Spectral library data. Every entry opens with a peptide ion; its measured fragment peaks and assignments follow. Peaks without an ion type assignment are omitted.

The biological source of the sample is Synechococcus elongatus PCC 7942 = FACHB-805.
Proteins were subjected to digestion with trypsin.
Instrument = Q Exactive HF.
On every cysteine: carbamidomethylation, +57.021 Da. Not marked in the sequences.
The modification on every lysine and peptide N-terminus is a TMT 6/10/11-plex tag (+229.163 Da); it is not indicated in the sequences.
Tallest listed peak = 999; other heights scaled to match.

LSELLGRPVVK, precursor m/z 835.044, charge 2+
230.170(999) intact tag, 315.259(163) a1+, 343.254(217) b1+, 376.276(294) y1+, 430.287(77) b2+
475.344(86) y2+, 559.329(179) b3+, 671.466(261) y4+, 672.414(161) b4+, 785.498(89) b5+
826.531(259) precursor-NH3++, 827.031(308) precursor-NH3++ M+1, 981.591(79) b7-NH3+, 998.613(56) b7+, 1326.832(137) y10+
Match probability: 0.99

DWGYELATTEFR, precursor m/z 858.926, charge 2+
112.087(73) immonium R-NH3, 120.081(337) immonium F, 136.076(252) immonium Y, 158.093(157) y1-NH3+, 159.092(136) immonium W
175.119(513) y1+, 230.170(999) intact tag, 305.161(94) y2-NH3+, 322.188(246) y2+, 345.197(310) b1+
588.298(83) b3+, 751.362(64) b4+, 880.404(189) b5+, 993.489(75) b6+, 1372.656(103) y11+
1373.658(127) y11+ M+1
Match probability: 0.99